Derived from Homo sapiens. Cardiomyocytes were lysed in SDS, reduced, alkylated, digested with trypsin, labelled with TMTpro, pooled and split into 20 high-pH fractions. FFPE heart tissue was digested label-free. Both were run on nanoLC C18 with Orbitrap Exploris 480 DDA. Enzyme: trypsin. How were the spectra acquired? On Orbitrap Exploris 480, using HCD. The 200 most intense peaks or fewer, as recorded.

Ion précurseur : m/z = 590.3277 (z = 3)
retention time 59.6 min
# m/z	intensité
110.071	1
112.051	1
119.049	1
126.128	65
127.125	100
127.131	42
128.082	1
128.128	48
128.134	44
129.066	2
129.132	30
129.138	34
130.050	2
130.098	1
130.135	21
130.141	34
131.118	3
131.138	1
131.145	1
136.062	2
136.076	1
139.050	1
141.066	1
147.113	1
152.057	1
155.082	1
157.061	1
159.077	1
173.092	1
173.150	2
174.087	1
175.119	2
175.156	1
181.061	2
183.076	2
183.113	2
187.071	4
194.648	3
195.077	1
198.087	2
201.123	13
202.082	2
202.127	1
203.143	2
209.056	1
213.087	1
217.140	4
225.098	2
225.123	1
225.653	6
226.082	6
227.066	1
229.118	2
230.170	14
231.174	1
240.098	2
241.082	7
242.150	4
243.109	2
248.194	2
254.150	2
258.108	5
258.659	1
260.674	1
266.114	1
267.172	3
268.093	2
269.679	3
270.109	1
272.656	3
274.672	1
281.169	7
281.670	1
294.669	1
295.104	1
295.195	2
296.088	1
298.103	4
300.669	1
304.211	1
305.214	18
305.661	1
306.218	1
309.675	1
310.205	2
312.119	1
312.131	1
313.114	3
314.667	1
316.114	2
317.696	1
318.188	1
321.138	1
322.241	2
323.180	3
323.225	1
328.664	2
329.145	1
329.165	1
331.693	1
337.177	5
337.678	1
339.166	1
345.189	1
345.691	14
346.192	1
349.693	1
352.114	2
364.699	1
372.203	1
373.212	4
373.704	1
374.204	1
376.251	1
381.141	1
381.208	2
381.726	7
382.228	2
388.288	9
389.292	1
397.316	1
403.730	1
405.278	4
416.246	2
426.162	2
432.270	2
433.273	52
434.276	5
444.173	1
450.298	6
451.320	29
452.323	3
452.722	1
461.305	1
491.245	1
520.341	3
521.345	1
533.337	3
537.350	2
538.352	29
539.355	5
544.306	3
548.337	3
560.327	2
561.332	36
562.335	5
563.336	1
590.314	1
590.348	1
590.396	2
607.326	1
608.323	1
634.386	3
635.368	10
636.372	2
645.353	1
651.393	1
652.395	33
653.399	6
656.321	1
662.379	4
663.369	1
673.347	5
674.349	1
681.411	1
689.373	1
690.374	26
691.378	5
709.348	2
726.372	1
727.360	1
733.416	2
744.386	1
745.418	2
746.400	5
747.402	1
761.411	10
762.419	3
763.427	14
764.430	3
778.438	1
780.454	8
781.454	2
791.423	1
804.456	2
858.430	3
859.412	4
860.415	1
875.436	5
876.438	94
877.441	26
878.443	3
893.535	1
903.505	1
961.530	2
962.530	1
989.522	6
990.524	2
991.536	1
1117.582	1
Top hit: (+304.21)-QQEADIQNSK(+304.21)
Probability: 99%
PTMs: a TMTpro tag on the N-terminus and a TMTpro tag on K10; Chemical formula: C62[13C]14H127N17[15N]4O26; Calculated mass: 1767.9612 Da; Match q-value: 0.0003; Protein's organism: Homo sapiens; Observed mass: 1767.961 Da; Residues whose order the peaks leave open: none
Peak annotations: 127.125 reporter, 876.438 b5, 126.128 reporter, 433.273 b1, 128.128 reporter, 128.134 reporter, 127.131 reporter, 561.332 b2, 129.138 reporter, 130.141 reporter, 652.395 y3, 129.132 reporter, 538.352 y2, 451.320 y1, 690.374 b3, 877.441 b5 13C, 130.135 reporter, 305.214 cleaved tag, 763.427 y4-NH3, 201.123 internal DI-CO, 761.411 b4, 635.368 y3-NH3, 780.454 y4, 381.726 y4-H2O^2+, 989.522 b6, 653.399 y3 13C, 562.335 b2 13C, 539.355 y2 13C, 434.276 b1 13C, 691.378 b3 13C, 258.108 internal QE, 673.347 b3-NH3, 662.379 a3, 405.278 a1, 298.103 internal EAD-H2O, 859.412 b5-NH3, 187.071 internal AD, 242.150 internal IQ, 533.337 a2, 452.323 y1 13C, 520.341 y2-H2O, 764.430 y4-NH3 13C, 762.419 b4 13C, 858.430 b5-H2O, 269.679 y2^2+, 878.443 b5 13C2, 544.306 b2-NH3, 634.386 y3-H2O, 243.109 internal QN, 240.098 internal QE-H2O, 316.114 internal EAD, 961.530 a6, 636.372 y3-NH3 13C, 733.416 a4, 229.118 internal DI, 202.082 internal NS, 990.524 b6 13C, 781.454 y4 13C, 382.228 y4-H2O^2+ 13C, 444.173 internal QEAD, 174.087 internal NS-CO, 131.145 reporter, 860.415 b5-NH3 13C, 260.674 y2-H2O^2+, 306.218 cleaved tag 13C, 744.386 b4-NH3, 202.127 internal DI-CO 13C, 131.138 reporter, 159.077 internal AD-CO, 1117.582 b7, 962.530 a6 13C, 563.336 b2 13C2, 329.145 internal QEA, 893.535 y5, 521.345 y2-H2O 13C, 318.188 y3-NH3^2+, 317.696 y3-H2O^2+, 674.349 b3-NH3 13C